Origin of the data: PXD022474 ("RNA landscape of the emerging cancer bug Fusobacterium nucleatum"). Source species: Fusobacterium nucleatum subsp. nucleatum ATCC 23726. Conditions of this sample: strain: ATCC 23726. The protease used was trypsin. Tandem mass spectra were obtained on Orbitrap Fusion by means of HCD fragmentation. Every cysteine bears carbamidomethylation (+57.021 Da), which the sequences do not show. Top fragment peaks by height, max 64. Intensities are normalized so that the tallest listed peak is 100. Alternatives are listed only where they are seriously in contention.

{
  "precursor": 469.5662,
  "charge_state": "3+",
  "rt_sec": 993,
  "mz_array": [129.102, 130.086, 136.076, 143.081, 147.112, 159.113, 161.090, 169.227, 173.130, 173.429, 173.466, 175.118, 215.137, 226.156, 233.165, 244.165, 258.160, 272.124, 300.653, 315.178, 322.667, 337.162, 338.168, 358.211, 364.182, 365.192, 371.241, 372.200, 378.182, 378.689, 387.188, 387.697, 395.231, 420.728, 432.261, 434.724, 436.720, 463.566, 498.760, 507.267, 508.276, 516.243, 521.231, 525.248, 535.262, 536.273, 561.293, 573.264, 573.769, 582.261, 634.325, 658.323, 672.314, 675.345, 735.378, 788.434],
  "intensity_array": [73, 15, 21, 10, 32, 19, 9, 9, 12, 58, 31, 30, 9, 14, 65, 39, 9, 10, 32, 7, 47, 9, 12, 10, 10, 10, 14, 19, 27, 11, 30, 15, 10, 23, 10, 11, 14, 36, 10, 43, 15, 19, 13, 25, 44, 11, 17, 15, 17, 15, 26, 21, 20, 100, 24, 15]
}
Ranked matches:
#1 TRNYHTLM(+31.99)NPK - 90%
PTMs: dioxidation on M8
Chemical formula: C59H95N19O19S
Bonds covered: 9 of 10
Taxon: Fusobacterium nucleatum
Observed mass: 1405.677 Da
Stretches of unproven order: T1-R2
Annotation: 147.112 -> y1; 244.165 -> y2; 358.211 -> y3; 521.231 -> y4; 634.325 -> y5; 735.378 -> y6; 436.720 -> y7^2; 258.160 -> b2; 372.200 -> b3; 535.262 -> b4; 672.314 -> b5; 387.188 -> b6^2; 525.248 -> b8^2; 582.261 -> b9^2; 129.102 -> y1-H2O; 130.086 -> y1-NH3; 226.156 -> y2-H2O; 378.182 -> b6-H2O^2; 434.724 -> b7-H2O^2; 516.243 -> b8-H2O^2; 573.264 -> b9-H2O^2; 507.267 -> a4; 463.566 -> prec-H2O^3; 136.076 -> Imm-Y; 573.769 -> b9-H2O^2 isotope